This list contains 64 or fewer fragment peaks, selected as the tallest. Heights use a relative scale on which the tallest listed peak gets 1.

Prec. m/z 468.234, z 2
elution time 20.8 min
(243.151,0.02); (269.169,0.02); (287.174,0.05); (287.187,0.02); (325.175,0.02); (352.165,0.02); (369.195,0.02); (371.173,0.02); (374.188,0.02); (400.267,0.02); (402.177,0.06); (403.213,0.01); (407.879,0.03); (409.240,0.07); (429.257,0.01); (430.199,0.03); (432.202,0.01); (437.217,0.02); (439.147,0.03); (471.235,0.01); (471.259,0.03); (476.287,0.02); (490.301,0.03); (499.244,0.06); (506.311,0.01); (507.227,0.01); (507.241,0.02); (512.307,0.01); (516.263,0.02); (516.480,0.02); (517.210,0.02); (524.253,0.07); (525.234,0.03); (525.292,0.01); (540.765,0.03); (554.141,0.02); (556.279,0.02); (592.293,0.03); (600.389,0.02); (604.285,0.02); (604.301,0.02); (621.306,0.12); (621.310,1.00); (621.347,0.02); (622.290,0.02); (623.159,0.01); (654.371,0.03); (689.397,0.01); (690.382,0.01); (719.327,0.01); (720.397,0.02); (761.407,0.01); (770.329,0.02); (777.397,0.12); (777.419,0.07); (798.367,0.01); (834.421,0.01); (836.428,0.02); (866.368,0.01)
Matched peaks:
621.31: y5
777.40: y7 +GV
430.20: b5
What it could be: {"GTGVDPSFR": "high, 90%"}
PTMs: none | Chemical formula: C40H62N12O14 | Precursor neutral mass: 934.453 Da | Order not shown by the fragments: G1-T2, G3-V4, P6-R9

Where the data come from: Sampled organism(s): Arabidopsis thaliana. Sample details: material: seedlings; time: 10 days; extract: anti-GFP immunoprecipitation. The protein sample was treated with trypsin for digestion. The measurements used timsTOF Pro as the mass spectrometer and CID for fragmentation.